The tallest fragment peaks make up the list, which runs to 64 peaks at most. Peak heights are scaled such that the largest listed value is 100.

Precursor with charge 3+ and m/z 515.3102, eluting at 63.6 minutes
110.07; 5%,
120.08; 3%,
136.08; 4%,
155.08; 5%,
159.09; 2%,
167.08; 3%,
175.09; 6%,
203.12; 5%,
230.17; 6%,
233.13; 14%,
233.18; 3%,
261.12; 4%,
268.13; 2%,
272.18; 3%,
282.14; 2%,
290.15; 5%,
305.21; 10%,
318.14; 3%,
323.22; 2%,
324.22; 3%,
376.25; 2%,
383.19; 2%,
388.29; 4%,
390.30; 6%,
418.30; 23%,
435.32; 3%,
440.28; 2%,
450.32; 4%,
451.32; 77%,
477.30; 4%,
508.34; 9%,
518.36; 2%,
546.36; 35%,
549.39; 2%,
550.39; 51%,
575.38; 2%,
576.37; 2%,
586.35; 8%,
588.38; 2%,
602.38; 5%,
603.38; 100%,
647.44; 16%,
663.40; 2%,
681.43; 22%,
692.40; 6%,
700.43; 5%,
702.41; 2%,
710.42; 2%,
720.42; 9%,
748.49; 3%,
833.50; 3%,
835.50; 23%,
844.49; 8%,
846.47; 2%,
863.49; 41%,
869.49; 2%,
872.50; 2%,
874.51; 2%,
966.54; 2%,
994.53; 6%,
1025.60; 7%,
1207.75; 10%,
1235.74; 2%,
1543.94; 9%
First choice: [TMTpro]-LQGPYMVK[TMTpro] (near certain)
Modified residues: a TMTpro tag on the N-terminus and a TMTpro tag on K8; Formula: C59[13C]14H120N12[15N]4O17S; Calculated monoisotopic mass: 1542.9089 Da; Share of listed intensity explained: 73%; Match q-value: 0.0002; Precursor neutral mass: 1542.909 Da
Identified fragments: y1 451.32; y2 550.39; y3 681.43; y4 844.49; b1 418.30; b2 546.36; b3 603.38; b4 700.43; b5 863.49; b6 994.53; b3-NH3 586.35; b5-NH3 846.47; a1 390.30; a2 518.36; a3 575.38; a5 835.50; a6 966.54; int(GP) 155.08; int(PY-CO) 233.13; int(PY) 261.12; int(GPY) 318.14; imm(Y) 136.08; whole tag 305.21

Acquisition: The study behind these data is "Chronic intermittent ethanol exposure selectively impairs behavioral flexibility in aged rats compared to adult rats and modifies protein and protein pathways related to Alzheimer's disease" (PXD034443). Organism(s): Rattus norvegicus. Recorded for this sample: material: hippocampus; time: young adult (8 weeks old at start); tmt mix: ethanol gavage and water gavage rats; fraction: 17. Peptides were generated by digestion with trypsin. Data were collected on Q Exactive HF.